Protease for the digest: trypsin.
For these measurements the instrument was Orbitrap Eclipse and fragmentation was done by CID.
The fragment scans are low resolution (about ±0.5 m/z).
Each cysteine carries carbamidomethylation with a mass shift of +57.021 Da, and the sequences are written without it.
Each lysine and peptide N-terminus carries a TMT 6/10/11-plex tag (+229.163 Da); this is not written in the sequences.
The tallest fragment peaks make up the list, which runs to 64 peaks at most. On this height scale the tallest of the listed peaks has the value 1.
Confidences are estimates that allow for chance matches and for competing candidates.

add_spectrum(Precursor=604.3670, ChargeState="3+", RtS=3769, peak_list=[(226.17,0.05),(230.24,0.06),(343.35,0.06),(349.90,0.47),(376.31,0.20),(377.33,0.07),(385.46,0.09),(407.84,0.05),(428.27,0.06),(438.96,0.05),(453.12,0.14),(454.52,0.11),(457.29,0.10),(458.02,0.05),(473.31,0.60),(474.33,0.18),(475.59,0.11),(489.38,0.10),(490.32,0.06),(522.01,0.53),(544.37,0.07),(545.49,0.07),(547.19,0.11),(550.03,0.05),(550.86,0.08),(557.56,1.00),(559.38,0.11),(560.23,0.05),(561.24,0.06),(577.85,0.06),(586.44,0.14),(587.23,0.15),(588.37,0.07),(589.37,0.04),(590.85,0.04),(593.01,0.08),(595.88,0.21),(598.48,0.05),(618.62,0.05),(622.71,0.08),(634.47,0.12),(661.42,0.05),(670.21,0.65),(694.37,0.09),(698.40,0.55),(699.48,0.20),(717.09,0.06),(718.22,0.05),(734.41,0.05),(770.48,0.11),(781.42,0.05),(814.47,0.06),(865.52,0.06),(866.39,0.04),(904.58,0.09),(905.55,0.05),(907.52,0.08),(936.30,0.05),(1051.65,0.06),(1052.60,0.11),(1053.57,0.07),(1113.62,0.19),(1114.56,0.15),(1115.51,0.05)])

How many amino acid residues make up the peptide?
Residue count: 13.

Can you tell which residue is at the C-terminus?
Lysine [K].

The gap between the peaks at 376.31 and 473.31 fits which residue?
The spacing comes out at 97.00. That corresponds to proline (P), residue mass 97.05.

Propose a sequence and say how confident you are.
IFQPVVEAPGAPK
Probability correct: 99%

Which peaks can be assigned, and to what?
343.35  b1
349.90  y5++
376.31  y1
385.46  y6++
457.29  b6++
473.31  y2
474.33  y2 M+1
522.01  b7++
544.37  y3
557.56  b8++
634.47  b10++
670.21  b11++
698.40  y5
699.48  y5 M+1
814.47  b5
1113.62  b8
1114.56  b8 M+1